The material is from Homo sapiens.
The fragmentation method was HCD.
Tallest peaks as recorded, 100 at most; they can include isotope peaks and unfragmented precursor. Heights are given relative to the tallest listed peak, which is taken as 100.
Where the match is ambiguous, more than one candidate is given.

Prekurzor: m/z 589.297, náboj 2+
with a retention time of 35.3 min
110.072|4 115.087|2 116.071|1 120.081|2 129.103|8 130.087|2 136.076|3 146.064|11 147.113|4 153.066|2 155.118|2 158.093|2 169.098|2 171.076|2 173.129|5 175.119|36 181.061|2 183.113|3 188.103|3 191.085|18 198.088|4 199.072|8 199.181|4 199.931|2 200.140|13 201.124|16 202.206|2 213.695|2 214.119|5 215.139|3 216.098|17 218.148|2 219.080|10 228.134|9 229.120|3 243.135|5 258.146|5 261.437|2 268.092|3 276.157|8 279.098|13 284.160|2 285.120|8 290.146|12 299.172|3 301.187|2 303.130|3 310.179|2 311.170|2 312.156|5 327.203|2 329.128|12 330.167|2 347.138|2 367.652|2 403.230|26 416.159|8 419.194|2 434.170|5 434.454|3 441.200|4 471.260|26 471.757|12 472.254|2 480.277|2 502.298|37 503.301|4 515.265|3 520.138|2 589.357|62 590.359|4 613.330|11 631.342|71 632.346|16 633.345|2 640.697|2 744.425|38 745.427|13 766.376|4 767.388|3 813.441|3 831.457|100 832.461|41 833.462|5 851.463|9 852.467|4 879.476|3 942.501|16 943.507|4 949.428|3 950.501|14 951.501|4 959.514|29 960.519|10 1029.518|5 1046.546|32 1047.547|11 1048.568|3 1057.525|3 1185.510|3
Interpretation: MSQSIEVLDR (very strong)
Calculated monoisotopic mass: 1176.5809 Da
Intensity explained: 70%
Backbone bonds with an ion: 9 of 9
Protein: Noelin (OLFM1, Q99784)
Protein positions: 104-113
Species: Homo sapiens
Residues whose order the peaks leave open: none
What each peak is: 175.119 -> y1 | 290.146 -> y2 | 403.230 -> y3 | 502.298 -> y4 | 631.342 -> y5 | 744.425 -> y6 | 831.457 -> y7 | 959.514 -> y8 | 1046.546 -> y9 | 219.080 -> b2 | 347.138 -> b3 | 434.170 -> b4 | 158.093 -> y1-NH3 | 613.330 -> y5-H2O | 813.441 -> y7-H2O | 471.260 -> y8-H2O 2+ | 1029.518 -> y9-NH3 | 515.265 -> y9-NH3 2+ | 329.128 -> b3-H2O | 416.159 -> b4-H2O | 191.085 -> a2 | 173.129 -> int. SI-CO | 183.113 -> int. SI-H2O | 188.103 -> int. SQ-CO | 198.088 -> int. SQ-H2O | 201.124 -> int. SI | 215.139 -> int. IE-CO | 216.098 -> int. SQ | 229.120 -> int. EV | 243.135 -> int. IE | 285.120 -> int. SQS-H2O | 303.130 -> int. SQS | 312.156 -> int. SIE-H2O | 330.167 -> int. SIE | 471.757 -> y8-H2O 2+ isotope | 472.254 -> y8-H2O 2+ 2nd isotope | 503.301 -> y4 isotope | 632.346 -> y5 isotope | 633.345 -> y5 2nd isotope | 745.427 -> y6 isotope | 832.461 -> y7 isotope | 833.462 -> y7 2nd isotope | 960.519 -> y8 isotope | 1047.547 -> y9 isotope